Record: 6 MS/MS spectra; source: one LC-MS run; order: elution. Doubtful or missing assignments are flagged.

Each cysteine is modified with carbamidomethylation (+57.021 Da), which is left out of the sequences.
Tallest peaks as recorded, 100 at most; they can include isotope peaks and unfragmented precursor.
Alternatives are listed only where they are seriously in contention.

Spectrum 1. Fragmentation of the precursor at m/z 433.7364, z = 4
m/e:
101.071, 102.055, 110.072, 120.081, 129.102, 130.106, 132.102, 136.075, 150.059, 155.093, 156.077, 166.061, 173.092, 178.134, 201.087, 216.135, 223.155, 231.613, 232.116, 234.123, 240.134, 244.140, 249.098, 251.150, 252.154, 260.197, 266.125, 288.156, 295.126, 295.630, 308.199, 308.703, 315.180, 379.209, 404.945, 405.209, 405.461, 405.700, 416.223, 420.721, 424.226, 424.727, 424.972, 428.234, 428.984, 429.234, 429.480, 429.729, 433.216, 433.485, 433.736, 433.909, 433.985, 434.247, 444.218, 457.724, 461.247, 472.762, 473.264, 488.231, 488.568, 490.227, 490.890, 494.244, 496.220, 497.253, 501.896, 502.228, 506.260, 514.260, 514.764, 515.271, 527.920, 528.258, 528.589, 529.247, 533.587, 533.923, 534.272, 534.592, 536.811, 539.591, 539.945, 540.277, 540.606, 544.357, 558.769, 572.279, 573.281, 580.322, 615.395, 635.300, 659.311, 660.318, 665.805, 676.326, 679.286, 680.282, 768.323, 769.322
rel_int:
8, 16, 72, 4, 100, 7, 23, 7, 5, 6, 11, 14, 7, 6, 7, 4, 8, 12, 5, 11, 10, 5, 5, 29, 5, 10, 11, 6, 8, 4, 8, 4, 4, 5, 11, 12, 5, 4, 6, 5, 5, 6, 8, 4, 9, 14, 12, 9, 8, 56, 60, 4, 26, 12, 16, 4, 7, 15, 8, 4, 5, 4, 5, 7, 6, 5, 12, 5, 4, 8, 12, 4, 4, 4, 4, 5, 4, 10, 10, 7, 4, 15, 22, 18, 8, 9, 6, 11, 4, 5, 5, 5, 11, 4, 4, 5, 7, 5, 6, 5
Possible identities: {"SRAEQSKAEEAQRKL as its M+1 isotope": "high"}
Bond coverage: 12 of 14 | Taxon: Homo sapiens | Order not fixed by the main ion series: S1-R2, Q12-R13
Peak labels:
ion	m/z
prec(4+) M+1	433.74
prec(4+)	433.49
prec(4+) M+2	433.99
y1	132.10
b4	444.22
imm E	102.06
y8(2+)	472.76
prec-17(4+)	429.23
b5	572.28
b6	659.31
y2	260.20
prec-18(4+)	428.98
y4	544.36
b8(2+)	429.73
y5(2+)	308.20
y8(2+) M+1	473.26
imm Q	101.07
b9(2+)	494.24
a4	416.22
b10(2+)	558.77
b2	244.14
b8-18(2+)	420.72
y5	615.40
y10(2+)	580.32
y9(2+)	536.81
b3	315.18
b5 M+1	573.28
y7-18(2+)	428.23
b6 M+1	660.32
y5(2+) M+1	308.70

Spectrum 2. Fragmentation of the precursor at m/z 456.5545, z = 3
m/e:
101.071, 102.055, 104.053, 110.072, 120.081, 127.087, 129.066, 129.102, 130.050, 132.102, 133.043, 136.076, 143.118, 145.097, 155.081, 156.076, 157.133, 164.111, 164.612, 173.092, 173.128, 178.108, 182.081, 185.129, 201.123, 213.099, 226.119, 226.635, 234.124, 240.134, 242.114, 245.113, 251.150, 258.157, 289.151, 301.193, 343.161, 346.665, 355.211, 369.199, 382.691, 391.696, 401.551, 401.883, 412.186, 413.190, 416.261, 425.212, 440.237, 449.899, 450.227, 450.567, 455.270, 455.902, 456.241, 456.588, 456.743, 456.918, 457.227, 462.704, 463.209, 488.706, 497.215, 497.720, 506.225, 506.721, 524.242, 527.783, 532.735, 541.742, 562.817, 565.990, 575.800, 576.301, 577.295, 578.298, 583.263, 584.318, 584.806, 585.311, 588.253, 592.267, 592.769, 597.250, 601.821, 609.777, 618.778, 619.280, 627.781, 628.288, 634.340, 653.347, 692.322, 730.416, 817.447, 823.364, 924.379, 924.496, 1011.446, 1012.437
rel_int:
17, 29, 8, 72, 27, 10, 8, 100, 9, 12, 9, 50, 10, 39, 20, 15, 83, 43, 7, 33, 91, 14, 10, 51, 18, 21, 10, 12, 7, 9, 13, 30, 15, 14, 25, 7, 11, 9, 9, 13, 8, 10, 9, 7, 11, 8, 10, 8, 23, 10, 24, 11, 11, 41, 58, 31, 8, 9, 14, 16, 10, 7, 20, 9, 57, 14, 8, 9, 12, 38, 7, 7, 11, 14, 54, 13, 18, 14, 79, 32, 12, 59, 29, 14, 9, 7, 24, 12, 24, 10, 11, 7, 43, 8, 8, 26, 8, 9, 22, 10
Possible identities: {"LATASTMDHARHG": "high"}
Bond coverage: 10 of 12 | Taxon: Homo sapiens | Specificity: one end was not made by the enzyme | Order not fixed by the main ion series: S5-T6, H12-G13
Peak labels:
ion	m/z
a2	157.13
imm H	110.07
y11(2+)	592.27
y9(2+)	506.23
y5	577.30
b2	185.13
y6	692.32
y10(2+)	541.74
y11(2+) M+1	592.77
y7	823.36
y5(2+)	289.15
y12-18(2+)	618.78
y12(2+)	627.78
y4	440.24
y9	1011.45
y2	213.10
y9-18(2+)	497.22
y11-18(2+)	583.26
y5 M+1	578.30
y3	369.20
y10-18(2+)	532.74
y12-18(2+) M+1	619.28
y7(2+)	412.19
y12(2+) M+1	628.29
y6(2+)	346.67
y9-18(2+) M+1	497.72
imm M	104.05

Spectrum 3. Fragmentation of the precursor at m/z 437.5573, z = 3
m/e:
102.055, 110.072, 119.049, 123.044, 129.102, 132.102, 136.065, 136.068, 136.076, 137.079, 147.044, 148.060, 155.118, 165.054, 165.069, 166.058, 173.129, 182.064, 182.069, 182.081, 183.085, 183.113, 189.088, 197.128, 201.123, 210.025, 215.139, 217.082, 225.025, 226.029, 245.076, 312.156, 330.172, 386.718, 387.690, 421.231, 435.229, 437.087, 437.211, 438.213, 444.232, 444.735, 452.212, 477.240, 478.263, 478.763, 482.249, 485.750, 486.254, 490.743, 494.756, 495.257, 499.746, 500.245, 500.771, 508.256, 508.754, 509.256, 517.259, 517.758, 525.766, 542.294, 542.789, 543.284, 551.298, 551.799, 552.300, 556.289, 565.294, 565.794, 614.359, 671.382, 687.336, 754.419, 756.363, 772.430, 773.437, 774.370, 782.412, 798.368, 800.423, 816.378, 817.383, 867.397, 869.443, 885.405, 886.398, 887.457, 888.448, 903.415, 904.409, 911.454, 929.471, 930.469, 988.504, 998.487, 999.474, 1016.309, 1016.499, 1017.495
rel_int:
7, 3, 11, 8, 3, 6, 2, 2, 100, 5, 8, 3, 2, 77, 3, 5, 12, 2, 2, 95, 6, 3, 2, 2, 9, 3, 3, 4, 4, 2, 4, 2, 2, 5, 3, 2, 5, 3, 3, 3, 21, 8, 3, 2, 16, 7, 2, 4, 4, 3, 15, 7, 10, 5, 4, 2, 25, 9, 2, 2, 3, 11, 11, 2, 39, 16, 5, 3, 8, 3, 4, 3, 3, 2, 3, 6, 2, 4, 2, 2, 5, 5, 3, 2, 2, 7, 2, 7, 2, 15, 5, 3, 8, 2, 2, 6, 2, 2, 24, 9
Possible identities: {"LSERKGTDELY": "high"}
Bond coverage: 7 of 10 | Taxon: Homo sapiens | Specificity: one end was not made by the enzyme | Order not fixed by the main ion series: L1-S2, E3-K5
Peak labels:
ion	m/z
imm Y	136.08
y1	182.08
b9(2+)	508.75
b9	1016.50
b8(2+)	444.23
a2	173.13
b9-18(2+)	499.75
b9 M+1	1017.50
b2	201.12
b9(2+) M+1	509.26
b8(2+) M+1	444.74
b10(2+)	565.29
b8	887.46
imm E	102.06
b9-18	998.49
y1 M+1	183.09
b7	772.43
imm Y M+1	137.08
b7(2+)	386.72
b8-18(2+)	435.23
b9-18(2+) M+1	500.25
internal SE	217.08
b5	614.36
internal DE	245.08
b10-18(2+)	556.29
b10(2+) M+1	565.79
b2-18	183.11
b6	671.38
b7-18	754.42
b8-18	869.44
a9	988.50
b3-18	312.16
b9-17	999.47
y8-18(2+)	482.25
internal SE-28	189.09
b7 M+1	773.44

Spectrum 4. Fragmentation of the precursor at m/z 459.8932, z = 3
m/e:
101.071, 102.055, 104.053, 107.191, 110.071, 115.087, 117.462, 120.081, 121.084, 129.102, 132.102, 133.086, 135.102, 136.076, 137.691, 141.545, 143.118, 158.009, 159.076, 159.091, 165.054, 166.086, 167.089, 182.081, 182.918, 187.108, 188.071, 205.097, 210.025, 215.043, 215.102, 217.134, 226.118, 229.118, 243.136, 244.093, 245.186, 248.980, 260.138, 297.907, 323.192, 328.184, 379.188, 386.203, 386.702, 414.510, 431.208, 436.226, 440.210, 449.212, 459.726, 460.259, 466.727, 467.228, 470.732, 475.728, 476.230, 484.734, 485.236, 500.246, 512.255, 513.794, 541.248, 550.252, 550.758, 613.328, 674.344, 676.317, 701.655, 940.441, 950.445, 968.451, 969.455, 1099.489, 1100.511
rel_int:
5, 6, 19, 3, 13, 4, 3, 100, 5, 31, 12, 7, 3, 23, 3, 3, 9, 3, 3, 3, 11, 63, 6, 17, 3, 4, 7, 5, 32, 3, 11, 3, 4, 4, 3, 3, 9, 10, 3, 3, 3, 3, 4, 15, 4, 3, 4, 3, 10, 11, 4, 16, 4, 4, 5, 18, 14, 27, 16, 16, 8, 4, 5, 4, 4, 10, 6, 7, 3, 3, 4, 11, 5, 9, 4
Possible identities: {"KMHSPQTSAMLF": "fairly high"}
Bond coverage: 5 of 11 | Taxon: Homo sapiens | Order not fixed by the main ion series: K1-M2, H3-S8
Peak labels:
ion	m/z
imm F	120.08
y1	166.09
b9(2+)	484.73
imm M	104.05
b9-18(2+)	475.73
b9(2+) M+1	485.24
b9-18(2+) M+1	476.23
imm H	110.07
b9	968.45
b8(2+)	449.21
b8-18(2+)	440.21
b10	1099.49
y1 M+1	167.09
imm F M+1	121.08
imm Q	101.07
b10-18(2+)	541.25
b9 M+1	969.46
b3-18	379.19
y10-18	1100.51
y10-18(2+)	550.76
b10(2+)	550.25
internal PQ	226.12
b9-18	950.45
b2	260.14
internal SA	159.08

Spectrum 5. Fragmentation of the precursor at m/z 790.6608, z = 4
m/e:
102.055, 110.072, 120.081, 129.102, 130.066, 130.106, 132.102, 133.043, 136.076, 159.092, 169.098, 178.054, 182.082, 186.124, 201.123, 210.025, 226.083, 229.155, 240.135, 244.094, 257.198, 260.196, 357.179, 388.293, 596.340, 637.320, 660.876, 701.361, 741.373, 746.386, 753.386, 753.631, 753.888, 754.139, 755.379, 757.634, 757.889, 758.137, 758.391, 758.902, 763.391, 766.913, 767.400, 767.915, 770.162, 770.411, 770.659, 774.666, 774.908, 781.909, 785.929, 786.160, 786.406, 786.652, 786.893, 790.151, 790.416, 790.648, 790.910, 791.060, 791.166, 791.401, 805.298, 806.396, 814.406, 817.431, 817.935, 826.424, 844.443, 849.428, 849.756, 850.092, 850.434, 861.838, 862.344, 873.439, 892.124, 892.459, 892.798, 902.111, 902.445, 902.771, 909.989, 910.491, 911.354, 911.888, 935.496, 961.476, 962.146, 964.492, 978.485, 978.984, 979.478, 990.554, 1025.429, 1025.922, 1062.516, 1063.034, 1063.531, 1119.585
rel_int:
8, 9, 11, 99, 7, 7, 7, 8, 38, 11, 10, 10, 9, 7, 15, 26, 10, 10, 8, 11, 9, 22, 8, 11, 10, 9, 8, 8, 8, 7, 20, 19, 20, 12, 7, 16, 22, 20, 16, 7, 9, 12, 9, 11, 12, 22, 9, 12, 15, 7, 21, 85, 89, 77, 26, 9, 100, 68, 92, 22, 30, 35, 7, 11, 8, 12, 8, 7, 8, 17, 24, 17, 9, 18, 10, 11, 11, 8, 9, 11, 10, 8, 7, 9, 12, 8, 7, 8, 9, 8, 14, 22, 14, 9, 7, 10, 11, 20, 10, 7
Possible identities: {"QDIKKPAEDEWGKTPDAMKAAM(ox)ALEKKL as its M+1 isotope": "fairly high"}
Bond coverage: 14 of 27 | Taxon: Homo sapiens | Order not fixed by the main ion series: Q1-D2, P6-E8, D9-W11, G12-K13, P15-D16, M18-K19, A20-E25
Peak labels:
ion	m/z
prec(4+)	790.42
prec-17(4+) M+1	786.41
prec-17(4+)	786.16
prec-17(4+) M+2	786.65
y23(3+) M+1	849.76
y2	260.20
y23(3+)	849.43
y23(3+) M+2	850.09
y14(2+)	766.91
y15(2+)	817.43
b2	244.09
y24(3+)	892.12
imm W	159.09
y3	388.29
b2-18	226.08
b5-17	596.34
y24(3+) M+2	892.80
b8	910.49
b17(3+)	637.32
y23(3+) M+3	850.43
y9	990.55
b13(2+)	763.39
imm E	102.06
y12(2+)	660.88
y24(3+) M+1	892.46
y15(2+) M+1	817.94
b3	357.18
y1	132.10
y17(2+)	909.99

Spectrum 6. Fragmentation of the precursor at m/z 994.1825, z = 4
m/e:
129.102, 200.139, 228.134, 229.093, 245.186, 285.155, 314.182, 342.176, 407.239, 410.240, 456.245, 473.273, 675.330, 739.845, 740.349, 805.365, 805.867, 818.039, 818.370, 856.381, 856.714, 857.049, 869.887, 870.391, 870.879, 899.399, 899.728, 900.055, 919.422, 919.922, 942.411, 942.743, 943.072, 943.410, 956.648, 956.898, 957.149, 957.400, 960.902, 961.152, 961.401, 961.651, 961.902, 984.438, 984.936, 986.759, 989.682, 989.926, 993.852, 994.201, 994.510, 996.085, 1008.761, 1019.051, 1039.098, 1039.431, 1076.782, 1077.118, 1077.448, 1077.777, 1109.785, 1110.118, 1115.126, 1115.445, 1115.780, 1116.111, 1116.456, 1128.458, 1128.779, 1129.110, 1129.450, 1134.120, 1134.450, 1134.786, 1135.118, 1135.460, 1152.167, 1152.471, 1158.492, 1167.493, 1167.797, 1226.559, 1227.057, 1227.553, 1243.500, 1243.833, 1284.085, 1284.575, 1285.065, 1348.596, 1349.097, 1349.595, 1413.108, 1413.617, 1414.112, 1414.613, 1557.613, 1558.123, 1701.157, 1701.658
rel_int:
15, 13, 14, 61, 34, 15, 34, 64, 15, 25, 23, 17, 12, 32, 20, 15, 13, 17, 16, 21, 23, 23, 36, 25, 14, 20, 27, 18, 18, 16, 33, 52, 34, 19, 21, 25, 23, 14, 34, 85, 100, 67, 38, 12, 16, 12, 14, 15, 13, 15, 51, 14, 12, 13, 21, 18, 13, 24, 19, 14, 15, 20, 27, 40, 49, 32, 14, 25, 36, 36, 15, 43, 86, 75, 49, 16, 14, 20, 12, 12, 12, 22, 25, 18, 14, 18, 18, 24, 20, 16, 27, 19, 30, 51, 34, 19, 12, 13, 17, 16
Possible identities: {"VGIHDVDRAEQEEMEVEERAEDEECENDGVGGNLL as its M+2 isotope": "medium", "VGIHDVDRAEQEEMEVEERAEDEECEN(deam)DGVGGNLL as its M+1 isotope": "very low"}
A deamidated peptide is hard to tell from a heavier isotope of the unmodified one.
Taxon: Homo sapiens
Peak labels (top candidate):
ion	m/z
b29(3+) M+1	1134.45
b29(3+) M+2	1134.79
internal GGNL	342.18
internal GGN	229.09
b24(3+) M+1	942.74
b24(2+) M+1	1413.62
b29(3+) M+3	1135.12
b29(3+)	1134.12
b15(2+)	869.89
b24(3+) M+2	943.07
b24(2+) M+2	1414.11
y2	245.19
b24(3+)	942.41
b13(2+)	739.85
b24(2+)	1413.11
b23(3+) M+1	899.73
b23(2+) M+1	1349.10
b28(3+)	1115.13
b21(2+) M+1	1227.06
b15(2+) M+1	870.39
b27(3+) M+1	1077.12
b22(3+) M+1	856.71
y5-17	456.25
b22(3+) M+2	857.05
b21(2+)	1226.56
b22(3+)	856.38
b13(2+) M+1	740.35
b23(3+)	899.40
b24(3+) M+3	943.41
b23(2+) M+2	1349.60
b24(2+) M+3	1414.61
b27(3+) M+2	1077.45
b21(2+) M+2	1227.55
b22(2+)	1284.09
b16(2+)	919.42
y5	473.27
b21(3+)	818.04
b21(3+) M+1	818.37
b23(2+)	1348.60
b16(2+) M+1	919.92
a2	129.10
b14(2+)	805.37
b4	407.24
internal GNL	285.16
b27(3+) M+3	1077.78
b27(3+)	1076.78
b14(2+) M+1	805.87
b12(2+)	675.33

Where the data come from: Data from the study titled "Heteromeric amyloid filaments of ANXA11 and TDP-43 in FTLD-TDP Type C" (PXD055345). organism=Homo sapiens. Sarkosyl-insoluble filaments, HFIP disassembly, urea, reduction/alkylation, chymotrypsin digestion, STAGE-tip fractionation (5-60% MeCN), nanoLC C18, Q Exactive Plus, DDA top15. The enzyme used for digestion was chymotrypsin. Spectra from Q Exactive Plus, fragmentation method HCD.